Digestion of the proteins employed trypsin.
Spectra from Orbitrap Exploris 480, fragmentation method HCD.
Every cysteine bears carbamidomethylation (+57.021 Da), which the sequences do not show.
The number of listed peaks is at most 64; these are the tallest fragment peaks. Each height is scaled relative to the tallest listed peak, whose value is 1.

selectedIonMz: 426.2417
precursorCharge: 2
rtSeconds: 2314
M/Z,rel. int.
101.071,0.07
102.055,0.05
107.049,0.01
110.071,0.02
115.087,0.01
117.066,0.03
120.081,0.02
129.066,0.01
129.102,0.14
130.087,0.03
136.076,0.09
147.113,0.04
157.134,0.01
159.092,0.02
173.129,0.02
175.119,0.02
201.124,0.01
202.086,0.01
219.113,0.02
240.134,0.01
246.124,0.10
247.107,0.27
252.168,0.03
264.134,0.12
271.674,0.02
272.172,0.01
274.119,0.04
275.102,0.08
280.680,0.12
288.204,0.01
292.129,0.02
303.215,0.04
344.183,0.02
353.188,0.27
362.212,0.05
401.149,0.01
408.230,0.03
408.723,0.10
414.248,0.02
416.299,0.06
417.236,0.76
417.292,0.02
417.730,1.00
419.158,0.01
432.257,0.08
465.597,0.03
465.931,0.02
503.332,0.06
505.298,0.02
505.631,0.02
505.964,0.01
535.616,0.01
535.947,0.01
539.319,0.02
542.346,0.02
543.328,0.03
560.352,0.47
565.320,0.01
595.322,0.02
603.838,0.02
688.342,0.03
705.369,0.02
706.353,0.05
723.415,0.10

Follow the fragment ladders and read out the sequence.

The neutral mass of the precursor (m/z 426.2417, 2+) is 850.469 Da.

The y series goes from the C-terminus, and its starting value is water plus a proton (19.018):
y1 147.113: +128.095 = K
y2 303.215: +156.102 = R
y3 416.299: +113.084 = L/I
y4 503.332: +87.033 = S
y5 560.352: +57.020 = G
y6 723.415: +163.063 = Y
Intact peptide (MH+) less the final y ion: 128.06 = Q

With a proton (1.007) as the starting point, the b ladder from the N-terminus reads:
b2 292.129: +291.122 = tentatively Q + Y, order unknown
b ion 705.369: +413.240 = a gap, not read here
How far from the last b ion to MH+ minus water? 128.10 = K

The peptide comes out as QYGSLRK, calculated mass 850.466 Da. The ladders do not distinguish L from I.

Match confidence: very high
Peak assignments: 147.113 -> y1+, 303.215 -> y2+, 416.299 -> y3+, 503.332 -> y4+, 252.168 -> y4++, 560.352 -> y5+, 280.680 -> y5++, 723.415 -> y6+, 362.212 -> y6++, 292.129 -> b2+, 705.369 -> b6+, 353.188 -> b6++, 129.102 -> y1-H2O+, 130.087 -> y1-NH3+, 542.346 -> y5-H2O+, 543.328 -> y5-NH3+, 271.674 -> y5-H2O++, 274.119 -> b2-H2O+, 275.102 -> b2-NH3+, 419.158 -> b4-NH3+, 688.342 -> b6-NH3+, 344.183 -> b6-H2O++, 101.071 -> a1+, 264.134 -> a2+, 417.236 -> p-H2O++, 417.730 -> p-NH3++, 173.129 -> internal SL-CO, 201.124 -> internal SL, 414.248 -> internal GSLR, 136.076 -> immonium Y